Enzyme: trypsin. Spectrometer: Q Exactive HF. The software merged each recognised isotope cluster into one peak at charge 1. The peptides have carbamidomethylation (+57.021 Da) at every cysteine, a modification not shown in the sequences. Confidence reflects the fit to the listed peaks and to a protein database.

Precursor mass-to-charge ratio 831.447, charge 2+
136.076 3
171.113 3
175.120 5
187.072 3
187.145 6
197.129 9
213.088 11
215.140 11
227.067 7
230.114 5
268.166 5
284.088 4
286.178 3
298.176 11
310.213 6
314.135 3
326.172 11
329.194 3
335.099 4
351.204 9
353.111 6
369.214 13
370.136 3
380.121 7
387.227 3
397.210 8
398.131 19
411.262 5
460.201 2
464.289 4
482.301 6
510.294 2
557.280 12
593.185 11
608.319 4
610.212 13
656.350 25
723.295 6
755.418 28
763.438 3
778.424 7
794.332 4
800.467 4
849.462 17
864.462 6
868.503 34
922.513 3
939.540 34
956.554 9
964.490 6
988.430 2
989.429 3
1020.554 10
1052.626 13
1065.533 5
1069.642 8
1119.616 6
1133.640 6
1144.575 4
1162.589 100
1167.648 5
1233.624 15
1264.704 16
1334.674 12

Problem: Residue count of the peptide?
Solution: Residues: 16.

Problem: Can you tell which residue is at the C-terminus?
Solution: Arginine (R)

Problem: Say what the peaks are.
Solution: 175.120 (y1), 187.145 (a2), 197.129 (b2-H2O), 215.140 (b2), 268.166 (int. LTA-H2O), 286.178 (int. LTA), 310.213 (b3-H2O), 314.135 (int. PTD), 329.194 (y3-H2O), 387.227 (int. TLTA), 411.262 (b4-H2O), 482.301 (b5-H2O), 608.319 (y5), 778.424 (y7), 849.462 (y8), 964.490 (y9), 1065.533 (y10), 1144.575 (y11-H2O), 1162.589 (y11), 1233.624 (y12), 1334.674 (y13)

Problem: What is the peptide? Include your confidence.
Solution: LTLTAPTDAGIFNATR, 0.99